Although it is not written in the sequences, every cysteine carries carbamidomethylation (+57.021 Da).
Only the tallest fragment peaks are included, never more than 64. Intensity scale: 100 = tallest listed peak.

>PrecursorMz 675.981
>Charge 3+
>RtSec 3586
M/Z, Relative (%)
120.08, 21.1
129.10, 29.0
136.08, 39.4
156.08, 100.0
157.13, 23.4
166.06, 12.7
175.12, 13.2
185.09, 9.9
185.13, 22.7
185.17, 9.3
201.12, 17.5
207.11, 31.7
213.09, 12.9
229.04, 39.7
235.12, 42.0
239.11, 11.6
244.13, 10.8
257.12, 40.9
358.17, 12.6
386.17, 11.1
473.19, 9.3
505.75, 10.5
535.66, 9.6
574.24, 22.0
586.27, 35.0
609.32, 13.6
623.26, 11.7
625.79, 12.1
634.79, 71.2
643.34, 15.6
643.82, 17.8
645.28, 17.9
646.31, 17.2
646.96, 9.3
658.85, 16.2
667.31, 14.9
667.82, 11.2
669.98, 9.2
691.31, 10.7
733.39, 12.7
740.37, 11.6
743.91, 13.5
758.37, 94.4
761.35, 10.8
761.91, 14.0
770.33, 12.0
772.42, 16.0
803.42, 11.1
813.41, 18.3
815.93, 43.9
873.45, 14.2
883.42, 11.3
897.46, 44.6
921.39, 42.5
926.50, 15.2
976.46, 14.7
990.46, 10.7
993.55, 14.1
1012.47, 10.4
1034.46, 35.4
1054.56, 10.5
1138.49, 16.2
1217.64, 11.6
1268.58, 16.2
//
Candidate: LATDKNDPHLCDFIETH
Reliability: confident, 99%
Theoretical neutral mass: 2024.9262 Da | Share of listed intensity explained: 52% | Bond coverage: 11 of 16 | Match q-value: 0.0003 | Source protein: Ferritin heavy chain (FTH1, P02794) | Neutral mass: 2024.921 Da | Specificity: one end was not made by the enzyme | Order taken from the database: L1-A2, T3-N6, F13-I14
Ion assignments:
- 156.08: y1
- 257.12: y2
- 386.17: y3
- 646.31: y5
- 761.35: y6
- 921.39: y7
- 1034.46: y8
- 586.27: y9^2
- 1268.58: y10
- 634.79: y10^2
- 185.13: b2
- 643.34: b6
- 758.37: b7
- 239.11: y2-H2O
- 625.79: y10-H2O^2
- 740.37: b7-H2O
- 157.13: a2
- 669.98: parent-H2O^3
- 185.09: int. DP-CO
- 213.09: int. DP
- 235.12: int. PH
- 244.13: int. DK
- 358.17: int. DKN
- 623.26: int. PHLCD
- 770.33: int. PHLCDF
- 120.08: F immonium

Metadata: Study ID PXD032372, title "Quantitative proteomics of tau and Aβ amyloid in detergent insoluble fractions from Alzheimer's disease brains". The sample was prepared from Homo sapiens. Conditions of this sample: material: frontal cortex; clinical group: Alzheimer's disease. Proteolytic enzyme: trypsin. Instrument = Orbitrap Eclipse; fragmentation = HCD.